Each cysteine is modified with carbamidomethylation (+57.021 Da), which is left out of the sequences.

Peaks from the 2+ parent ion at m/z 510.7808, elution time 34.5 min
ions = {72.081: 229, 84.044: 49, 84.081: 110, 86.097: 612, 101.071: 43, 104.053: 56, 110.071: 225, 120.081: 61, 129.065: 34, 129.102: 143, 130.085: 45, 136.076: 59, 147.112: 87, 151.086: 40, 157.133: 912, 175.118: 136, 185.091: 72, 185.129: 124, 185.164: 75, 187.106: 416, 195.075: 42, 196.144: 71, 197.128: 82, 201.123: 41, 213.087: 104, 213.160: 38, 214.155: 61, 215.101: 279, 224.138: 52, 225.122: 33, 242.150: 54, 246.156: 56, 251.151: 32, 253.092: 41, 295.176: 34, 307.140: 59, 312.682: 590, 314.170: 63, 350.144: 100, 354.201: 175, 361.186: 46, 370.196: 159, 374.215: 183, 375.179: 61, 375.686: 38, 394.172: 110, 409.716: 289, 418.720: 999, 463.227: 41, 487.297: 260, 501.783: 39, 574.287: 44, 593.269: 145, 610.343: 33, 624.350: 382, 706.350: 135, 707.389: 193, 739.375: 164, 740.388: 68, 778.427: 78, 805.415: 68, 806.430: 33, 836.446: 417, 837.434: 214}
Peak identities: [(175.118, "y1 +R"), (246.156, "y2 +A"), (374.215, "y3 +Q"), (487.297, "y4 +L"), (624.350, "y5 +H"), (312.682, "y5²⁺"), (739.375, "y6 +D"), (370.196, "y6²⁺"), (836.446, "y7 +P"), (418.720, "y7²⁺"), (185.129, "b2 +AI"), (361.186, "y6-H2O²⁺"), (409.716, "y7-H2O²⁺"), (157.133, "a2"), (501.783, "precursor-H2O²⁺"), (185.091, "int(PD-CO)"), (213.087, "int(PD)"), (214.155, "int(LQ-CO)"), (242.150, "int(LQ)"), (251.151, "int(HL)"), (253.092, "int(DH)"), (350.144, "int(PDH)"), (463.227, "int(IPDH)"), (84.044, "immonium Q-NH3"), (86.097, "immonium L/I"), (101.071, "immonium Q"), (110.071, "immonium H")]
Call: AIPDHLQAR
Probability correct: 99%
Elemental formula: C44H73N15O13; Monoisotopic mass: 1019.5512 Da; Matched intensity: 64%; Bonds covered: 7 of 8; Stretches of unproven order: A1-I2

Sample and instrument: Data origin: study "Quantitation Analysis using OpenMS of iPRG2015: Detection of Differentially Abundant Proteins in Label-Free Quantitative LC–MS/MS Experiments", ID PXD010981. The sample analysed here came from Saccharomyces cerevisiae. Sample details: strain: S288c (ATCC 204508); material: tryptic digest of whole cells with spiked-in protein digests; spike-in mixture: sample 1. Digested with trypsin. MS instrument: Q Exactive | fragmentation: HCD.